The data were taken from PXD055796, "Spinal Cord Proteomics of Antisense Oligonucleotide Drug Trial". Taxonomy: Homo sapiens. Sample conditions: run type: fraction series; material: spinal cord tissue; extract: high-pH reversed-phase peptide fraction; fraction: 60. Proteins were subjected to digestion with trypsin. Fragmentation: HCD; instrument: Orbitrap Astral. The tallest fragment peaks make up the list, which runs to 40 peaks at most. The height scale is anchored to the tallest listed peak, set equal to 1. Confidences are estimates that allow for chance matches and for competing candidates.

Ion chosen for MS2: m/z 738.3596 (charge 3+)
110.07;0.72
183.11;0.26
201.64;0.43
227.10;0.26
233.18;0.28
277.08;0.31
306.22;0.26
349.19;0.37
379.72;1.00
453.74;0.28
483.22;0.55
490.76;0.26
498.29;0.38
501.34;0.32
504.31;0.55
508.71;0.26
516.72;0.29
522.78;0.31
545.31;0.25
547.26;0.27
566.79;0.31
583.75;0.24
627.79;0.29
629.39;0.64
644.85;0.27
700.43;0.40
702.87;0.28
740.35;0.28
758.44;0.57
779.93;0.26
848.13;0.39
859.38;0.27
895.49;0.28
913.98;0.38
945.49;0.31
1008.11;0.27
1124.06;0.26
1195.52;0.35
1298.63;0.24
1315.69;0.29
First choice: (+304.21)-PVQEM(+15.99)LSC(+57.02)LQSHPEHT [moderate]
Peak annotations: 483.22 = y4; 1195.52 = y10; 501.34 = b2; 629.39 = b3; 758.44 = b4; 110.07 = imm H